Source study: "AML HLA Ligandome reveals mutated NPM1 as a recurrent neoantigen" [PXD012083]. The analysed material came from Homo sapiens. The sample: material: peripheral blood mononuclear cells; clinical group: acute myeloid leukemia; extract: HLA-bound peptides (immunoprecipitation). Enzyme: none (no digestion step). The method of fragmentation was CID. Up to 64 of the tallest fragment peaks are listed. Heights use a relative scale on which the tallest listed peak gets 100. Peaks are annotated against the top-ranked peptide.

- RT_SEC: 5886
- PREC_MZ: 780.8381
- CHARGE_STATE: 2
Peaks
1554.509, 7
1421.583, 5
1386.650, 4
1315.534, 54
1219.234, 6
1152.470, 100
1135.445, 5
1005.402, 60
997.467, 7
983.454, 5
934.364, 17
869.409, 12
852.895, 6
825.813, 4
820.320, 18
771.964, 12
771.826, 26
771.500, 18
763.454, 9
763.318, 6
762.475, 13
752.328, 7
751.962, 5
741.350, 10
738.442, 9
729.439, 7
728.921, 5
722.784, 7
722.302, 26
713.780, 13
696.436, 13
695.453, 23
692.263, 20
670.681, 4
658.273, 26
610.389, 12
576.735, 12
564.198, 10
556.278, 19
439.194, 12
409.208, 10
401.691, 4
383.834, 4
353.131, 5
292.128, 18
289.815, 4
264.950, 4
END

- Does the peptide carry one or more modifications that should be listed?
  Yes. The peptide carries the following: cyclisation to pyroglutamate on the N-terminus.

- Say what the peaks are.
  int. YQ: 292.13
y3: 409.21
int. FYQ: 439.19
y4: 556.28
b5: 564.20
b10^2+: 576.74
b11^2+: 658.27
b6: 692.26
b12-NH3^2+: 713.78
b12^2+: 722.30
y6: 741.35
precursor-H2O^2+: 771.83
b7: 820.32
y7: 869.41
b8: 934.36
y8: 997.47
b9: 1005.40
b10-NH3: 1135.45
b10: 1152.47
b11: 1315.53

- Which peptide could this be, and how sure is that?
  - [-17.0265]-QHDEAQQNAFYQV | 99%

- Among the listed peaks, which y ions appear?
  y3, y4, y6, y7 and y8.

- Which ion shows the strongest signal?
  For m/z 1152.470, the assignment is b10: the first 10 residues (QHDEAQQNAF), charge 1+.

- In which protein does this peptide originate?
  Immunoglobulin G-binding protein A (spa, P38507, Staphylococcus aureus), residues 38 to 50.